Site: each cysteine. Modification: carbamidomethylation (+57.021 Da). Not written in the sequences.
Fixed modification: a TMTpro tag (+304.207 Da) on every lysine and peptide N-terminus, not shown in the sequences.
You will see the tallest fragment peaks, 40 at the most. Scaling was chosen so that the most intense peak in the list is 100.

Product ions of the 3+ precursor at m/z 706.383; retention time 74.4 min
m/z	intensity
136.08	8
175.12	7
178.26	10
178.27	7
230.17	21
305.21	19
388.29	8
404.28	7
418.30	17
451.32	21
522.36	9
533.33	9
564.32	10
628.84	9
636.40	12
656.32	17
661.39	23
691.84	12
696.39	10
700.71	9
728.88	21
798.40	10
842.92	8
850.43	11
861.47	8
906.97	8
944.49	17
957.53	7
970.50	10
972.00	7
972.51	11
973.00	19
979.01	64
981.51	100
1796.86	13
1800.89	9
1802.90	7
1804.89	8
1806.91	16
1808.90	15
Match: LQDAEEAVEAVNAK with a sodium ion in place of a proton (+21.982 Da) (unlocalised)
Match probability: 90%
Measured neutral mass: 2116.127 Da
Peak assignments: 661.39 -> b3; 451.32 -> y1; 728.88 -> y11++; 305.21 -> cleaved tag; 418.30 -> b1; 636.40 -> y3; 972.51 -> b6-H2O; 850.43 -> y13++; 564.32 -> y8++; 522.36 -> y2; 628.84 -> y9++; 700.71 -> parent-NH3+++; 861.47 -> b5; 957.53 -> y6

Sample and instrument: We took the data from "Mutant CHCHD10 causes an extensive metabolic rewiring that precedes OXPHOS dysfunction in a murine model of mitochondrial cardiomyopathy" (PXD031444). Taxonomy: Mus musculus. The sample: material: heart. Cleavage enzyme: trypsin. Mass spectrometer: Orbitrap Fusion Lumos. Fragmentation method: HCD.